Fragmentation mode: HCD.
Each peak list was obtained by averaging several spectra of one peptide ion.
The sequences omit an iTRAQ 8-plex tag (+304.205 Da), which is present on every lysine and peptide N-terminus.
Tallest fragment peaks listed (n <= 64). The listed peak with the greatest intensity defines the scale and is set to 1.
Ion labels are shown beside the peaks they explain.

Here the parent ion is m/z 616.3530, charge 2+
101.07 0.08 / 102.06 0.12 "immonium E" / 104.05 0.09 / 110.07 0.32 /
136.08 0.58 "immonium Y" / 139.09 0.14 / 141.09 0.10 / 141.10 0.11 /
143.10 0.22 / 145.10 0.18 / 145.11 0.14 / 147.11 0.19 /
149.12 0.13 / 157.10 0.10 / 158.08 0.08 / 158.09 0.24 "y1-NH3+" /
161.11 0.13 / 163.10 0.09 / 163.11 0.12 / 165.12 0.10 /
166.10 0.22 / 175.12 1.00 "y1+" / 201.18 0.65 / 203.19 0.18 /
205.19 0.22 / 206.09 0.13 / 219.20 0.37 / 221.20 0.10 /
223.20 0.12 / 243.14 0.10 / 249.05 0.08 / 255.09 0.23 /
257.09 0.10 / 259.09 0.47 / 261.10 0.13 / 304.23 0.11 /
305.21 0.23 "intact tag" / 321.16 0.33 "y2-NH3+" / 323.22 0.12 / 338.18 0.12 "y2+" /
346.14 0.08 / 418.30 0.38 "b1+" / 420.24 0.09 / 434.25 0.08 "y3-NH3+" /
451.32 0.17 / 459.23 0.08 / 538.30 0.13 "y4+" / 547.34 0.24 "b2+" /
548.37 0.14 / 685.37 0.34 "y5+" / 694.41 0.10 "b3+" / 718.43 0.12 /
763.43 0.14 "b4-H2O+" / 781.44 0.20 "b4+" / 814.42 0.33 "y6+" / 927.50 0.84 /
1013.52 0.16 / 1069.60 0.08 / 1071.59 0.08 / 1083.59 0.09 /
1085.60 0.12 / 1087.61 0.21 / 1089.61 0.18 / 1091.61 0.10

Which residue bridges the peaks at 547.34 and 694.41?
The peaks are 147.07 apart, matching phenylalanine (F) with residue mass 147.07.

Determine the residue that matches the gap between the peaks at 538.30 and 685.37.
The two peaks differ by 147.07; this matches phenylalanine (F), residue mass 147.07.

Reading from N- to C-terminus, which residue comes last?
Arginine, symbol R.

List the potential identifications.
{"LEFSIYR": "confident"}

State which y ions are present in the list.
y1, y2, y4, y5 and y6.

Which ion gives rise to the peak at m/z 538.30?
m/z 538.30 is assigned as y4+, that is, the last 4 residues (SIYR), charge 1+.

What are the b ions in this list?
b1, b2, b3 and b4.

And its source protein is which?
Succinate dehydrogenase iron-sulfur subunit (sdhB, P07014), residues 3 to 9.